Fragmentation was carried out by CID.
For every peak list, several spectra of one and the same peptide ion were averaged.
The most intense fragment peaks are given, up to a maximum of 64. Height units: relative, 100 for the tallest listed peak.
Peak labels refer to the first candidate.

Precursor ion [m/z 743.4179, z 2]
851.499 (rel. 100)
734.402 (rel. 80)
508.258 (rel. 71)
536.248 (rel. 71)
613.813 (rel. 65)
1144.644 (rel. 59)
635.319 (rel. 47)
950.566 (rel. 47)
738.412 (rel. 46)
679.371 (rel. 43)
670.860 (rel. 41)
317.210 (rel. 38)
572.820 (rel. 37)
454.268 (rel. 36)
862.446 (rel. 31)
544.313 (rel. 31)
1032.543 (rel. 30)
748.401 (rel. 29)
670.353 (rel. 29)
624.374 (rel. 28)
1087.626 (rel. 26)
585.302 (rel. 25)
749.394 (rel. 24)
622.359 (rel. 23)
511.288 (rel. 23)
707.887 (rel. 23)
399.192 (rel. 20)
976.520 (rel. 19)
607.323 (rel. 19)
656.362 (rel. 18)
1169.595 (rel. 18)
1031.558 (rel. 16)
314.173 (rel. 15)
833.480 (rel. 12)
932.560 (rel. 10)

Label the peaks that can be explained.
y(3) = 317.21; b(5) = 399.19; y(4) = 454.27; b(11)-NH3++ = 508.26; y(5) = 511.29; b(6) = 536.25; y(10)++ = 544.31; y(11)++ = 572.82; b(12)++ = 585.30; a(7) = 607.32; b(13)++ = 613.81; y(12)++ = 622.36; y(6) = 624.37; b(7) = 635.32; b(14)++ = 670.35; y(13)-NH3++ = 670.86; y(13)++ = 679.37; y(14)++ = 707.89; parent-H2O++ = 734.40; y(7) = 738.41; b(8) = 748.40; b(8) 13C = 749.39; y(8) = 851.50; b(9) = 862.45; y(9) = 950.57; b(11) = 1032.54; y(10) = 1087.63; y(11) = 1144.64; b(12) = 1169.60

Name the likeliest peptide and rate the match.
AGNVGHVLNLGHGIK, 99%

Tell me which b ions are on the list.
b5, b6, b7, b8, b9, b11, b12, b13 and b14.

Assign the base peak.
m/z 851.499 is assigned as y(8), that is, the last 8 residues (LNLGHGIK), charge 1+.

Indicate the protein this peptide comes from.
Uroporphyrinogen decarboxylase, chloroplastic (LES22, O81220), residues 359 to 373.